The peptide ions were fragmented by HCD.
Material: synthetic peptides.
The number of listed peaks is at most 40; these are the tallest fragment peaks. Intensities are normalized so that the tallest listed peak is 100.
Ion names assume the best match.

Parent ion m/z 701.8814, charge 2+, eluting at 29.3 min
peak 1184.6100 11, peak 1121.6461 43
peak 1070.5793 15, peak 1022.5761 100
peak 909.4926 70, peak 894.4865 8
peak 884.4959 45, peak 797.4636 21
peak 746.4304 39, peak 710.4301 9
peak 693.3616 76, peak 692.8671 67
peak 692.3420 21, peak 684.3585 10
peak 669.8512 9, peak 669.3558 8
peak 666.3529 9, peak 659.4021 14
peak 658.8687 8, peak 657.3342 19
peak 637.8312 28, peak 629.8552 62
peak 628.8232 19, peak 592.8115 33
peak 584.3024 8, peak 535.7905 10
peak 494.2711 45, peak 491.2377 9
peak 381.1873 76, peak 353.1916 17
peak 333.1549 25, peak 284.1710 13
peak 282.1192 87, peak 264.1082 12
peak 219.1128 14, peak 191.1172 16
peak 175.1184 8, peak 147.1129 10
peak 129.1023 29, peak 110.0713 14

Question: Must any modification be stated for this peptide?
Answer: No reportable modification.

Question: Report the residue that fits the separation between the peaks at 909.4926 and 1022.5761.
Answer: Taking the difference yields 113.0835, in agreement with leucine or isoleucine (L/I), residue mass 113.0841.

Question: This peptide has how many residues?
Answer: A total of 12 residues.

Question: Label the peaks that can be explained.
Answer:
110.0713,imm(H)
129.1023,y1-H2O
147.1129,y1
264.1082,b3-H2O
282.1192,b3
353.1916,a4
381.1873,b4
494.2711,b5
628.8232,b11²⁺
629.8552,y10²⁺
657.3342,b6
659.4021,y5
746.4304,y6
909.4926,y7
1022.5761,y8
1121.6461,y9

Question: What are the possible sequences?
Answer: SGHVLYSGWLRK
Conf.: confident

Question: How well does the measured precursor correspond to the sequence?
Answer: Referenced to the computed m/z of 701.8831, the error is -2.5 ppm.

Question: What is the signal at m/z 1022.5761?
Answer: The peak at m/z 1022.5761 is the ion y8, which here means the last 8 residues (LYSGWLRK), charge 1+.

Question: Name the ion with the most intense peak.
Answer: The signal at m/z 1022.5761 corresponds to y8, namely the last 8 residues (LYSGWLRK), charge 1+.